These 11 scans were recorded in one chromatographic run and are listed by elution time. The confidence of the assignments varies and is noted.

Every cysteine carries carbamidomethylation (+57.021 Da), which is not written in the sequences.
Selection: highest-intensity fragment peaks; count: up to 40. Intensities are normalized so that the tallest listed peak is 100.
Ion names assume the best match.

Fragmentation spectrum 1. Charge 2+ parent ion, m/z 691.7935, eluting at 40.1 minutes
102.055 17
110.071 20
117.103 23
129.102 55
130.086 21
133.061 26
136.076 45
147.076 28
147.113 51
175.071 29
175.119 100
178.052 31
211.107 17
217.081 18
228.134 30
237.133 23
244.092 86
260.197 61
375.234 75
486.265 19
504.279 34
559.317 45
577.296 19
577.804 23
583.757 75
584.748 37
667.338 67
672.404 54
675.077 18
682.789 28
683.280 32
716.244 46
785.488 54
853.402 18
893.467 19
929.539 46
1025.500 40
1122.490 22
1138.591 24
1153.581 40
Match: unidentified

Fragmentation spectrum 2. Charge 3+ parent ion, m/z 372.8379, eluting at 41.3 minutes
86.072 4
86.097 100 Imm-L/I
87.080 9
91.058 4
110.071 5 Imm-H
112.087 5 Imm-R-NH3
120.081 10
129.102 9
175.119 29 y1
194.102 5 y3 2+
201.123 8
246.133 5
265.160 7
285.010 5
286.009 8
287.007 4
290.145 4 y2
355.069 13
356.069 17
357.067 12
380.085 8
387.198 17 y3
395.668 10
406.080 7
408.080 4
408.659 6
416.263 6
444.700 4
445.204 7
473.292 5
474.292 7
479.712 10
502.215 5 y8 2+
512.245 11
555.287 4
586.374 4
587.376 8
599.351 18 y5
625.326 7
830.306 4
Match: IDVHLVPDR + an iron(III) ion in place of three protons (+52.911 Da) (site open)
How sure: 90%
Source protein: Complement factor H (CFH, P08603)
Location: 574-582

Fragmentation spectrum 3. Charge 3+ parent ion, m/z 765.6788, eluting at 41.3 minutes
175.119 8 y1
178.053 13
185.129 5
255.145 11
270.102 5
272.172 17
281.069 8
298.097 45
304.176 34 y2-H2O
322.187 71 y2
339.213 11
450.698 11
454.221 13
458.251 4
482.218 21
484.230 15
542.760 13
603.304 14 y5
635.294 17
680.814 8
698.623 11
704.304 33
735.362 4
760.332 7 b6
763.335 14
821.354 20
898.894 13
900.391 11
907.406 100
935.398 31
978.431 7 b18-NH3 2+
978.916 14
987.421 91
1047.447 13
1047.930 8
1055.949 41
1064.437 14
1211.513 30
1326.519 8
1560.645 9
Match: EDYHKSLEDALSSDTSGHFR selected as M+1
How sure: 60%
Other contenders: MEVESSYSDFISCDRTGRR, probability 10%; something unlisted, probability 30%
The evidence is split between these peptides.

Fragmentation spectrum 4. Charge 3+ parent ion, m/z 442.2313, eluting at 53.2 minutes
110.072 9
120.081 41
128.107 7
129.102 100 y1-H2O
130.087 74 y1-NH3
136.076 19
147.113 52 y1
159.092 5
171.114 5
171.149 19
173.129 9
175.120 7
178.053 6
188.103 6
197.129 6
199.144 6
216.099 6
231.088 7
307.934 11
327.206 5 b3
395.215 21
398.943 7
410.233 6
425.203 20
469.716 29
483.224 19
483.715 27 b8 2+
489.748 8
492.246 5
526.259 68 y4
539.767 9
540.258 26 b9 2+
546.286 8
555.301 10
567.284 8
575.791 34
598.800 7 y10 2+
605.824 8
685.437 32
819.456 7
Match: KPTSKQEEIVK plus a calcium ion in place of two protons (+37.947 Da), site not determined
How sure: 90%
Source protein: Utrophin (UTRN, P46939)
Location: 1681-1691

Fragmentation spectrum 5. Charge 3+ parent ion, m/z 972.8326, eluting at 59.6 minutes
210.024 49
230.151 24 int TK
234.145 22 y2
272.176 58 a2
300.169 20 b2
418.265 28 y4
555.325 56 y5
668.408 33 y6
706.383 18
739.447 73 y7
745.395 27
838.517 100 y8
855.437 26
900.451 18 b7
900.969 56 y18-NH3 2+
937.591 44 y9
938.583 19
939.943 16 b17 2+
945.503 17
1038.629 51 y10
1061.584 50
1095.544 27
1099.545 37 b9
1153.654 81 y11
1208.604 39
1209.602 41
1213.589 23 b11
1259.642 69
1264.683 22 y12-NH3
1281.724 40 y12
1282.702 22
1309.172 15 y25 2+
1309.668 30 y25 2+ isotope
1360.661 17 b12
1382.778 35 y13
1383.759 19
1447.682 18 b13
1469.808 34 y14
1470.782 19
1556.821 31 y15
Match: WITKQQN[Deamidated]AQGGFSSTQDTVVALHALSK
How sure: 40%
Other contenders: WITKQ[Deamidated]QNAQGGFSSTQDTVVALHALSK, probability 25%; WITKQQ[Deamidated]NAQGGFSSTQDTVVALHALSK, probability 25%; WITKQQNAQ[Deamidated]GGFSSTQDTVVALHALSK, probability 5%
Localization is not certain.
Source protein: Alpha-2-macroglobulin (A2M, P01023)
Location: 1237-1263

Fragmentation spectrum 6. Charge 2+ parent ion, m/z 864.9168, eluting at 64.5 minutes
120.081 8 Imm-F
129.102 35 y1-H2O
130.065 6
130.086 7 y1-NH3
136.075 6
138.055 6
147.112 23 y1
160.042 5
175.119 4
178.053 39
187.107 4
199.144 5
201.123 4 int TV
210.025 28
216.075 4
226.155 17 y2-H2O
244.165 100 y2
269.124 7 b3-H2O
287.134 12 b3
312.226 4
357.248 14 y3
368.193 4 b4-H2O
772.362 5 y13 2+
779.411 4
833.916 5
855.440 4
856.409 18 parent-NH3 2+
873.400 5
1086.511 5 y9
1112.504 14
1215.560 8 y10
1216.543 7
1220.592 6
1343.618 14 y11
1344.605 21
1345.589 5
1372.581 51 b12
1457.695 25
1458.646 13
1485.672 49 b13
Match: ANTVQEATFQMELPK with a sodium ion in place of a proton (+21.982 Da); the site is not settled
How sure: 90%
Source protein: Inter-alpha-trypsin inhibitor heavy chain H4 (ITIH4, Q14624)
Location: 61-75

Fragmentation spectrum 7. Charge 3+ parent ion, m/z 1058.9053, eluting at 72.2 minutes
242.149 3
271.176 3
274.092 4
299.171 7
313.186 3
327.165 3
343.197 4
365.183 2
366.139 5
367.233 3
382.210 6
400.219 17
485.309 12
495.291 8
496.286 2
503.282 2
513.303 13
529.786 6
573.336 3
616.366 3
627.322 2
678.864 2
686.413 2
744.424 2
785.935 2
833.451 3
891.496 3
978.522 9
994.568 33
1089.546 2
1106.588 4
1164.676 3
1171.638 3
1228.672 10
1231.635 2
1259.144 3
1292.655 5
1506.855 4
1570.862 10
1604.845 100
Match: unassigned

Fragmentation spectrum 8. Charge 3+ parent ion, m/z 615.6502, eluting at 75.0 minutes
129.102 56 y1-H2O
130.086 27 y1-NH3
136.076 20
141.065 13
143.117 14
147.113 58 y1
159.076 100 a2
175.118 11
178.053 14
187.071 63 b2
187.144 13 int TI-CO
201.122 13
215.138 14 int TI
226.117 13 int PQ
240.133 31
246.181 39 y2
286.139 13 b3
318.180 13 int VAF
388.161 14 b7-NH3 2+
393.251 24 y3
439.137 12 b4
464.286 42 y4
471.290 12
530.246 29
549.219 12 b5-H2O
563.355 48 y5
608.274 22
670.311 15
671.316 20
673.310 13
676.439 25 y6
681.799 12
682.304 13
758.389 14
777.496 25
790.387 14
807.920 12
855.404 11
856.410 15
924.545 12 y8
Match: DAVEKPQEFTIVAFVK, carrying an aluminium ion in place of three protons (+23.958 Da) at an undetermined site
How sure: 90%
Source protein: Apolipoprotein B-100 (APOB, P04114)
Location: 2044-2059

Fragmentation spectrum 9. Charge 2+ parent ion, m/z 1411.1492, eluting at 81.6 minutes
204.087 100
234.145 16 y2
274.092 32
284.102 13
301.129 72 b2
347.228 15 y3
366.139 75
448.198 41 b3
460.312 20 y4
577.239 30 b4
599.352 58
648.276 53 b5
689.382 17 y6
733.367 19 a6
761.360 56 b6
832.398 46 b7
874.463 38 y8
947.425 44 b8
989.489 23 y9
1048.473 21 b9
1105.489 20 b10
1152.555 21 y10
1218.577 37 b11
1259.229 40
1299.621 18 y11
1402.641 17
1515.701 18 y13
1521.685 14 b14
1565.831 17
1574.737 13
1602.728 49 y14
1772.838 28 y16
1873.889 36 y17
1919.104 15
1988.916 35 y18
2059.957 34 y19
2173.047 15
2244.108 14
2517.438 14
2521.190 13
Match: YHFEALADTGISSEFYDNANDLLSK selected as M+1
How sure: 99%
Modified residues: none
Source protein: Complement component C8 alpha chain (C8A, P07357)
Location: 215-239
Order taken from the database: Y1-H2, S13-E14, N18-A19, N20-D21, S24-K25

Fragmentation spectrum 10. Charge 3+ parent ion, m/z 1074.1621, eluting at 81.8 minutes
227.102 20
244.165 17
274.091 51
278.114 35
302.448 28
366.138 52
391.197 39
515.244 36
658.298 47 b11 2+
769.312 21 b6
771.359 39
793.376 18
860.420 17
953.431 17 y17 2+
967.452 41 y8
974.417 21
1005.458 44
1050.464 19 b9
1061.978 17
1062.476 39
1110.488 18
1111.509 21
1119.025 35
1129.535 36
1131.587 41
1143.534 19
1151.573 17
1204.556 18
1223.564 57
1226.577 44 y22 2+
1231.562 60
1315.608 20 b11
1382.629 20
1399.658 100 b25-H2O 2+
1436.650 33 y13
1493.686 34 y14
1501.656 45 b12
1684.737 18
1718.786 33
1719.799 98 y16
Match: DGWHSWPIAHQWPQ[Deamidated]GPSAVDAAFSWEEK
How sure: 45%
Other contenders: DGWHSWPIAHQWPQGPSAVDAAFSWEEK selected as M+1, probability 40%
Either deamidation, or the instrument picked a heavier isotope.
Source protein: Hemopexin (HPX, P02790)
Location: 290-317

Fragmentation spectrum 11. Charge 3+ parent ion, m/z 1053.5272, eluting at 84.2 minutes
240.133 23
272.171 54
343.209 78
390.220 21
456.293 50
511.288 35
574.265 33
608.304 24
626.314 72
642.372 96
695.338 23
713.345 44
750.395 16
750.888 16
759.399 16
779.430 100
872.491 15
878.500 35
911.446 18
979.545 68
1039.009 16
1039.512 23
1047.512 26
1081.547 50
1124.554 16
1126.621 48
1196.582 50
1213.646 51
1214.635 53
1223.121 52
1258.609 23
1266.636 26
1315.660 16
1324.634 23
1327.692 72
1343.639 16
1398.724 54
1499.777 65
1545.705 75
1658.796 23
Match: no peptide assigned

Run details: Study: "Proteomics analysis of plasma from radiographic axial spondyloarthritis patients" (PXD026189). organism=Homo sapiens. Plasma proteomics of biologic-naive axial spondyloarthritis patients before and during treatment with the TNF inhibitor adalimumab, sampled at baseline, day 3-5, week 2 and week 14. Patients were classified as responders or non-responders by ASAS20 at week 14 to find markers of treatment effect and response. Sample conditions: material: depleted plasma; time: baseline; treatment: none (pre-treatment); clinical group: axial spondyloarthritis, responder. Enzymatic digestion was performed using trypsin. Measured on Q Exactive HF.